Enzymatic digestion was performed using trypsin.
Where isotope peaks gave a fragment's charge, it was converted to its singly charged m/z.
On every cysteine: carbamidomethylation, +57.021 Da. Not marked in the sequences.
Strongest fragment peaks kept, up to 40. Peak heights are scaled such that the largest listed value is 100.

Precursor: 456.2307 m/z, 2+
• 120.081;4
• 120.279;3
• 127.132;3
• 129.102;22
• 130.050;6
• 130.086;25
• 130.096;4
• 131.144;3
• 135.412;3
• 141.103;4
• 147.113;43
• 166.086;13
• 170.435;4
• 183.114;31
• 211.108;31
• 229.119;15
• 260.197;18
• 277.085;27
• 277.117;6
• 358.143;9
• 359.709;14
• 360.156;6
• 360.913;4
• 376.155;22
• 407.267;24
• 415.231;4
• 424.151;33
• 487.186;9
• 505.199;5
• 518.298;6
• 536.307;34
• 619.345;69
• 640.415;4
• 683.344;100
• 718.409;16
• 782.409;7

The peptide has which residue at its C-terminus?
The residue is lysine (K).

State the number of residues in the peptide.
It contains 7 residues.

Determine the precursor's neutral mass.
910.447 Da, from (m/z − 1.00728) × 2.

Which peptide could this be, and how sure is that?
(ac)-SVM(ox)EFLK
Posterior probability: 99%

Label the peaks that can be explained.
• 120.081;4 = Imm-F
• 120.279;3 = ?
• 127.132;3 = ?
• 129.102;22 = y1-H2O
• 130.050;6 = b1
• 130.086;25 = y1-NH3
• 130.096;4 = ?
• 131.144;3 = ?
• 135.412;3 = ?
• 141.103;4 = ?
• 147.113;43 = y1
• 166.086;13 = ?
• 170.435;4 = ?
• 183.114;31 = ?
• 211.108;31 = b2-H2O
• 229.119;15 = b2
• 260.197;18 = y2
• 277.085;27 = int. M(ox)E
• 277.117;6 = int. EF
• 358.143;9 = b3-H2O
• 359.709;14 = ?
• 360.156;6 = ?
• 360.913;4 = ?
• 376.155;22 = b3
• 407.267;24 = y3
• 415.231;4 = ?
• 424.151;33 = int. M(ox)EF
• 487.186;9 = b4-H2O
• 505.199;5 = b4
• 518.298;6 = y4-H2O
• 536.307;34 = y4
• 619.345;69 = y5-CH4SO
• 640.415;4 = ?
• 683.344;100 = y5
• 718.409;16 = ?
• 782.409;7 = y6

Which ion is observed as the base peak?
Peak m/z 683.344 -> y5: the last 5 residues (MEFLK), charge 1+.

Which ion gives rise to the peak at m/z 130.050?
The peak at m/z 130.050 is b1: the first residue (S), charge 1+.